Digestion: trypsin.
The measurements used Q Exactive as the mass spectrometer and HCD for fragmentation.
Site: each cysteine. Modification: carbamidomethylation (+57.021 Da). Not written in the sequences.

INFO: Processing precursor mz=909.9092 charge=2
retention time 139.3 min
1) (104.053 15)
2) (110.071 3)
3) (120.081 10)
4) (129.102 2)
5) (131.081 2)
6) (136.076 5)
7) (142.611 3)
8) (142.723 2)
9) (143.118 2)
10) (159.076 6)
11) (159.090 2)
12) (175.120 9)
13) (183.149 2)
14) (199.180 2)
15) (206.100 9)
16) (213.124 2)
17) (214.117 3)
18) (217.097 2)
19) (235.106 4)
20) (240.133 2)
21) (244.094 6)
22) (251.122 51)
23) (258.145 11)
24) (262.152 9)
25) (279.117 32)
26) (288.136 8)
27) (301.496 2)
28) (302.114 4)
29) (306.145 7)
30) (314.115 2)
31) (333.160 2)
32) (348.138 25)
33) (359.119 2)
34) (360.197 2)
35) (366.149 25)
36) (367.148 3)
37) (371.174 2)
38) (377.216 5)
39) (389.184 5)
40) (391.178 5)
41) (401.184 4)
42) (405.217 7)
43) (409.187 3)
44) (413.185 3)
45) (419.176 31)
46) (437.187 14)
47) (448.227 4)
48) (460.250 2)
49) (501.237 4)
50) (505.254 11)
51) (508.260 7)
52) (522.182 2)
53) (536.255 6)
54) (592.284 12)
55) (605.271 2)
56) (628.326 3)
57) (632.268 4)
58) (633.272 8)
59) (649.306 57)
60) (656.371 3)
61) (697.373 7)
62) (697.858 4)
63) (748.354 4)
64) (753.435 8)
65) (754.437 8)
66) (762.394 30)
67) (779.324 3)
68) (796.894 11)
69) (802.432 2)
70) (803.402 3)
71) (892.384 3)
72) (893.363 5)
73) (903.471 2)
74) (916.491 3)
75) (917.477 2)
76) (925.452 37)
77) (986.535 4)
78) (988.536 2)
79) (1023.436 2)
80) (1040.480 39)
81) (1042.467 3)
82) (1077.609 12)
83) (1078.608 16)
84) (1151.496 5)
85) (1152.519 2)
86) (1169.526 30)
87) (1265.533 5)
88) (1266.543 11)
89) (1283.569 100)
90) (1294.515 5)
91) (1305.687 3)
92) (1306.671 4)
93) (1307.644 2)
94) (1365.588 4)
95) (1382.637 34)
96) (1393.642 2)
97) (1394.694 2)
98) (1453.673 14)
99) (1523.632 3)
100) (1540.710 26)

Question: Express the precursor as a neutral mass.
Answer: By the relation M = (m/z − 1.00728) × 2, M is 1817.804 Da.

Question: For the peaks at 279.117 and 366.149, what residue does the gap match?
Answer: The residue mass of serine (S) is 87.032, which matches the gap of 87.032.

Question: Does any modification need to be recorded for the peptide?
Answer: No modification to report.

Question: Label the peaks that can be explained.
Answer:
m/z 104.053: immonium M
m/z 120.081: immonium F
m/z 131.081: internal SA-28
m/z 136.076: immonium Y
m/z 159.076: internal SA
m/z 159.090: immonium W
m/z 175.120: y1
m/z 214.117: internal VN
m/z 217.097: internal FS-18
m/z 235.106: internal FS
m/z 240.133: internal SAV-18
m/z 244.094: internal NE
m/z 251.122: a2
m/z 258.145: internal SAV
m/z 262.152: y2
m/z 279.117: b2
m/z 288.136: internal FSA-18
m/z 306.145: internal FSA
m/z 348.138: b3-18
m/z 359.119: internal NED
m/z 366.149: b3
m/z 405.217: internal FSAV
m/z 419.176: b4-18
m/z 437.187: b4
m/z 448.227: y3
m/z 505.254: y4
m/z 508.260: a5
m/z 522.182: internal NEDY
m/z 536.255: b5
m/z 592.284: y5
m/z 633.272: b6-17
m/z 649.306: y6
m/z 762.394: y7
m/z 925.452: y8
m/z 1040.480: y9
m/z 1169.526: y10
m/z 1266.543: y11-17
m/z 1283.569: y11
m/z 1382.637: y12
m/z 1453.673: y13
m/z 1540.710: y14

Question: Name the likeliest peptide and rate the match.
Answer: MFSAVNEDYLGSGWSR
Chance of being right: 99%

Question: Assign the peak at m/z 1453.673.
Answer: Ion y13 is the peak at m/z 1453.673: the last 13 residues (AVNEDYLGSGWSR), charge 1+.

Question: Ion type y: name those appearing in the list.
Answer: y1, y2, y3, y4, y5, y6, y7, y8, y9, y10, y11, y12, y13 and y14.

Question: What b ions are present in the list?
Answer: b2, b3, b4 and b5.